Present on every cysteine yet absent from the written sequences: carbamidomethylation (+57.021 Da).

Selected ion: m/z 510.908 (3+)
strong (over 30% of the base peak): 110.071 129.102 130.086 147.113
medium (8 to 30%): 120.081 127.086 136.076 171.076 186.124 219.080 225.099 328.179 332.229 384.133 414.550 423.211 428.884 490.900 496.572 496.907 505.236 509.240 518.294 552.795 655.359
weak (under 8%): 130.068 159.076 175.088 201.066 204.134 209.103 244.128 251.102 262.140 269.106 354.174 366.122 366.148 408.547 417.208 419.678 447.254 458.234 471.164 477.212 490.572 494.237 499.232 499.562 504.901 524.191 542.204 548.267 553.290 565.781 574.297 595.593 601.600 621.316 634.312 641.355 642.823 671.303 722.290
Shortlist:
1) DMHSAYK(+43.01)HADGKK [fairly confident]
2) (+43.01)-DMHSAYKHADGKK [doubtful]
Too few site-determining ions to place the modification firmly.
Mods: carbamylation on K7; Elemental formula: C64H99N21O21S; Monoisotopic mass: 1529.7045 Da; Bond coverage: 9 of 12; From protein: U1 small nuclear ribonucleoprotein 70 kDa (SNRNP70, P08621); Position in protein: 156-168; Precursor neutral mass: 1529.702 Da; Residues whose order the peaks leave open: D1-M2, Y6-K7, G11-K12
Ions assigned for the first candidate:
immonium H: 110.071
y1-H2O: 129.102
y1-NH3: 130.086
immonium Y: 136.076
y1: 147.113
SA internal: 159.076
GK internal: 186.124
HA internal: 209.103
a2: 219.080
HS internal: 225.099
MH internal: 269.106
y6²⁺: 328.179
y3: 332.229
b3-H2O: 366.122
b3: 384.133
y11³⁺: 428.884
y4: 447.254
b4: 471.164
precursor-H2O³⁺: 504.901
precursor-NH3³⁺: 505.236
y5: 518.294
b5-H2O: 524.191
b5: 542.204
y10-NH3²⁺: 565.781
y10²⁺: 574.297
y11-NH3²⁺: 634.312
y11²⁺: 642.823
y6: 655.359

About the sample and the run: Taxon: Homo sapiens. Sample details: strain: LoVo. Digestion was done with trypsin. MS/MS fragmentation: HCD.